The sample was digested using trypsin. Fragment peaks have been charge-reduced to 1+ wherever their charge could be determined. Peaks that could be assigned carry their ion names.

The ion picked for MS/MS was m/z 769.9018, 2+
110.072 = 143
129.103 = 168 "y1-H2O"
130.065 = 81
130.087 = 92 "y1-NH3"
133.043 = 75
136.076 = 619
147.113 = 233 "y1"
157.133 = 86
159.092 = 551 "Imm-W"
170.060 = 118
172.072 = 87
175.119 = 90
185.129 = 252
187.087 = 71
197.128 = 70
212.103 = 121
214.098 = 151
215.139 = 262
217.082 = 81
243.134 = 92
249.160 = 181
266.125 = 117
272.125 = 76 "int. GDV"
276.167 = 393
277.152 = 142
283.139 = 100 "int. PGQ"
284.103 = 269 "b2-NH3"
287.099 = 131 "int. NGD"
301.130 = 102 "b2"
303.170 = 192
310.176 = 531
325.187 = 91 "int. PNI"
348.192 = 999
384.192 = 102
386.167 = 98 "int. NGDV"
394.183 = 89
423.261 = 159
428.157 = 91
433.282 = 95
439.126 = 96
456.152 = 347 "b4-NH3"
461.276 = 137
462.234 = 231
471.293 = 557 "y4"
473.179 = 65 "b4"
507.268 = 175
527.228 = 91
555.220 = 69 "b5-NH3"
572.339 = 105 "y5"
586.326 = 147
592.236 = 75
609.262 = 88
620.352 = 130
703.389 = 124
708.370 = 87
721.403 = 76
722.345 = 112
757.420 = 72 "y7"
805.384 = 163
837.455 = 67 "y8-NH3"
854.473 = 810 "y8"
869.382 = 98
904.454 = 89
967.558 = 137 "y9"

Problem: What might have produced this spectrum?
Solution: {"WNGDVLPGQTPNIK": "confident"}

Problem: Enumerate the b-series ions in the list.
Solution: b2 and b4.

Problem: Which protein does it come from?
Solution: SFRICE_023375 (SFRICE_023375, A0A2H1V761, Spodoptera frugiperda), residues 326 to 339 (other genes whose proteins hold it: 1).